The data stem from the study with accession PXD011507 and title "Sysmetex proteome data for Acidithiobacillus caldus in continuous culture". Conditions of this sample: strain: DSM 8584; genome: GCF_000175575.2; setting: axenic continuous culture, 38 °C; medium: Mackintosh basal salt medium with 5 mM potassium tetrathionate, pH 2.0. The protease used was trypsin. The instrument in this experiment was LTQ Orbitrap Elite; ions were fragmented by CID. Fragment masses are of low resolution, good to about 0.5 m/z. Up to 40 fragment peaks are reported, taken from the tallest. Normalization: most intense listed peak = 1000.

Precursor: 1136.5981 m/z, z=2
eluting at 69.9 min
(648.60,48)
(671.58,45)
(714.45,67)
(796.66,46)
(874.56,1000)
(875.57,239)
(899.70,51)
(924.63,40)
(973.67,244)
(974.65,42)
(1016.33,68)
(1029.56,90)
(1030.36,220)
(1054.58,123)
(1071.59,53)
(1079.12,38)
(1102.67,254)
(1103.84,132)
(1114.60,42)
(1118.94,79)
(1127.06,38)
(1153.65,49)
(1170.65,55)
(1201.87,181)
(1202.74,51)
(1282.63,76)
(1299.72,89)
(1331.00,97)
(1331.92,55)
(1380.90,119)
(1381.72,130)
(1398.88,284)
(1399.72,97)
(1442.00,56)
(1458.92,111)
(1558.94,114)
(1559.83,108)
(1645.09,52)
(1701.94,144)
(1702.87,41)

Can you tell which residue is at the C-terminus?
Lysine, symbol K.

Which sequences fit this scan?
QLSELGGEQEVEVPEAFLLGK
Certainty: 99%

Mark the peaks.
y8 874.56, b13 1398.88, y10 1102.67, y9 973.67, y8+i 875.57, y11 1201.87, y16 1701.94, y10+i 1103.84, b13-NH3 1381.72, b10-NH3 1054.58, b13-H2O 1380.90, y13 1458.92, y12 1331.00, b13+i 1399.72, b12 1299.72, b12-NH3 1282.63, y19^2 1016.33, y13-NH3 1442.00, y12+i 1331.92, b11 1170.65, b10 1071.59, y15 1645.09, y11+i 1202.74, b11-NH3 1153.65, y6 648.60, y9+i 974.65, y16+i 1702.87, b9-H2O 924.63

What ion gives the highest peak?
m/z 874.56, ion y8, the last 8 residues (PEAFLLGK), charge 1+.

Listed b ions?
b10, b11, b12 and b13.

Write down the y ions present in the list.
y6, y8, y9, y10, y11, y12, y13, y15, y16 and y19.

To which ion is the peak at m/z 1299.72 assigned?
That's b12 at m/z 1299.72, in other words the first 12 residues (QLSELGGEQEVE), charge 1+.